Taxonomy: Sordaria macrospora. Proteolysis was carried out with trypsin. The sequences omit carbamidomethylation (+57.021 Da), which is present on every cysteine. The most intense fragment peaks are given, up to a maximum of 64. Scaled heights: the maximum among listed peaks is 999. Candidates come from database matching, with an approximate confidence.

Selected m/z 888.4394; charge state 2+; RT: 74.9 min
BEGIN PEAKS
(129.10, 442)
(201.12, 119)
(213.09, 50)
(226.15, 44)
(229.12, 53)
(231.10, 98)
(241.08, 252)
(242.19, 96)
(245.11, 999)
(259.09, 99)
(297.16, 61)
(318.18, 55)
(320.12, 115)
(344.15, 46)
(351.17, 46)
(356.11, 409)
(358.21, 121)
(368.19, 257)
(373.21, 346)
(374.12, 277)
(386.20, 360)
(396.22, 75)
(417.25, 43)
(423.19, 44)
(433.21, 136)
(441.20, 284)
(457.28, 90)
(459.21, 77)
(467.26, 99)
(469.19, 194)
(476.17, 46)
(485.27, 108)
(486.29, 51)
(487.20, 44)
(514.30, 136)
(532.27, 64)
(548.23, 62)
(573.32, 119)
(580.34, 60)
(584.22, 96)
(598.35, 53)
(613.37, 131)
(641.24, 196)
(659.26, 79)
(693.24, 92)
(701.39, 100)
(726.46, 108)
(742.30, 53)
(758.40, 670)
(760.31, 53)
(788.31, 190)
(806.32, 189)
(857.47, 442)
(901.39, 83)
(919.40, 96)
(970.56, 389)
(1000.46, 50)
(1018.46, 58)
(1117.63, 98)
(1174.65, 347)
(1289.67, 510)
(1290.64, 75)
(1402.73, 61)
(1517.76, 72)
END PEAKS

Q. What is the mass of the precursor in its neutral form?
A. The expression (m/z − 1.00728) × 2 evaluates to 1774.864 Da.

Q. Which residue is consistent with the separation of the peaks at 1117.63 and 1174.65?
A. The difference is 57.02, which corresponds to glycine (G), residue mass 57.02.

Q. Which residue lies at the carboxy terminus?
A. Glutamate, E.

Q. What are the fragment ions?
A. 245.11: y2 +PE, 373.21: y3 +K, 486.29: y4 +L, 573.32: y5 +S, 701.39: y7 +GA, 758.40: y8 +G, 857.47: y9 +V, 970.56: y10 +L, 1117.63: y11 +F, 1174.65: y12 +G, 1289.67: y13 +D, 259.09: b2 +EE, 374.12: b3 +D, 487.20: b4 +I, 806.32: b7 +DGF, 919.40: b8 +L, 1018.46: b9 +V, 241.08: b2-H2O, 356.11: b3-H2O, 469.19: b4-H2O, 584.22: b5-H2O, 641.24: b6-H2O, 788.31: b7-H2O, 901.39: b8-H2O, 1000.46: b9-H2O, 231.10: a2, 459.21: a4, 201.12: int(SL), 226.15: int(KP), 229.12: int(DI), 242.19: int(LK), 318.18: int(GFL), 320.12: int(DGF), 344.15: int(DID), 417.25: int(GFLV), 433.21: int(IDGF)

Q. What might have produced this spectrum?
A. EEDIDGFLVGGASLKPE 99%

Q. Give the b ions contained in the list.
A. b2, b3, b4, b7, b8 and b9.